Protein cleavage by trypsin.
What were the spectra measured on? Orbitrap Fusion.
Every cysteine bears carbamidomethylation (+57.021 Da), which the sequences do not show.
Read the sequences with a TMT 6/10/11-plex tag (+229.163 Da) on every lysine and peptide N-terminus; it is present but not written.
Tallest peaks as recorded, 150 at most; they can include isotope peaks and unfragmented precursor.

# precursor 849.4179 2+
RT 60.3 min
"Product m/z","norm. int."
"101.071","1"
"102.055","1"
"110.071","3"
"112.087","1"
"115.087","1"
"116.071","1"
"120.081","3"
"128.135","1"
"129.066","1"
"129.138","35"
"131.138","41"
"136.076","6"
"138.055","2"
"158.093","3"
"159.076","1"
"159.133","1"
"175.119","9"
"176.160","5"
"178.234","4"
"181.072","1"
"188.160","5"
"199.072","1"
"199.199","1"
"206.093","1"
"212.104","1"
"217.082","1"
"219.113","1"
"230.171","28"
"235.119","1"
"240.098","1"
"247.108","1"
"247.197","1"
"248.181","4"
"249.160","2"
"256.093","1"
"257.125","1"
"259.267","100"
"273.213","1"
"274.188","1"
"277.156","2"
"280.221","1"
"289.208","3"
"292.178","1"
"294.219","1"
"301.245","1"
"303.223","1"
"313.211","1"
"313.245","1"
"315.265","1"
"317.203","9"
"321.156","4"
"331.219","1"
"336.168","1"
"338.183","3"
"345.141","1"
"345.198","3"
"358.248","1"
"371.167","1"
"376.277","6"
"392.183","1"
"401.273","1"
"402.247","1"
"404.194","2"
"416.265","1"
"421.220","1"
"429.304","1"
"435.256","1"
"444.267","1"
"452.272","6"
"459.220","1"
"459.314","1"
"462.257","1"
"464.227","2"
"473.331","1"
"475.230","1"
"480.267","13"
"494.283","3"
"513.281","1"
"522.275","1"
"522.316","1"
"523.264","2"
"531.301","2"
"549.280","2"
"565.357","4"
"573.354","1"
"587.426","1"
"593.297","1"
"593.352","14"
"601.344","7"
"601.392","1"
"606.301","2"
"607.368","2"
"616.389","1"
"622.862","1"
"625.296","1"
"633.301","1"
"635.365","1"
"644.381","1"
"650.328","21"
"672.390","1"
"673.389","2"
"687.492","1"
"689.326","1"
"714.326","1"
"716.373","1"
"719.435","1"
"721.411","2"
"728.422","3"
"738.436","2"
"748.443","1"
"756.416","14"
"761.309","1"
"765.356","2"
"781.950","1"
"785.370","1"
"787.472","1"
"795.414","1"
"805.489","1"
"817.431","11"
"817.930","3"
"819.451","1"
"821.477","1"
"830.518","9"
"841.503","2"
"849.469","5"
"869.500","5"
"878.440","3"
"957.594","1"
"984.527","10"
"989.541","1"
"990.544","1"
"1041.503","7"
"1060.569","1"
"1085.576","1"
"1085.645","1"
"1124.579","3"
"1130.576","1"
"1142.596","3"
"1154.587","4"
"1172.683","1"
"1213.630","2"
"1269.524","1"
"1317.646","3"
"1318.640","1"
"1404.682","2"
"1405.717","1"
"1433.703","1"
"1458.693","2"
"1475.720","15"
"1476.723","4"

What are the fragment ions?
175.119 y1
338.183 y2
714.326 y6
317.203 b1
480.267 b2
593.352 b3
756.416 b4
869.500 b5
984.527 b6
1085.576 b7
1142.596 b8
1213.630 b9
158.093 y1-NH3
321.156 y2-NH3
421.220 y3-CH4SO
549.280 y5-CH4SO
650.328 y6-CH4SO
765.356 y7-CH4SO
878.440 y8-CH4SO
1041.503 y9-CH4SO
1154.587 y10-CH4SO
1317.646 y11-CH4SO
462.257 b2-H2O
1124.579 b8-H2O
289.208 a1
452.272 a2
565.357 a3
728.422 a4
841.503 a5
817.431 prec-CH4SO 2+
345.141 internal DTGA
392.183 internal YID
112.087 immonium R-NH3
136.076 immonium Y
230.171 cleaved tag
128.135 reporter
129.138 reporter
131.138 reporter
817.930 prec-CH4SO 2+ isotope
1318.640 y11-CH4SO isotope

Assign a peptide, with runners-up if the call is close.
SYIYIDTGAM[+15.9949]YR, probable, 90%

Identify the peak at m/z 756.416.
The signal at m/z 756.416 is annotated b4: the first 4 residues (SYIY), charge 1+.

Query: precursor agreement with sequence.
From the calculated m/z, 849.4240, an error of -7.1 ppm follows.

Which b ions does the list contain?
b1, b2, b3, b4, b5, b6, b7, b8 and b9.

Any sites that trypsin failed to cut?
Count: 0.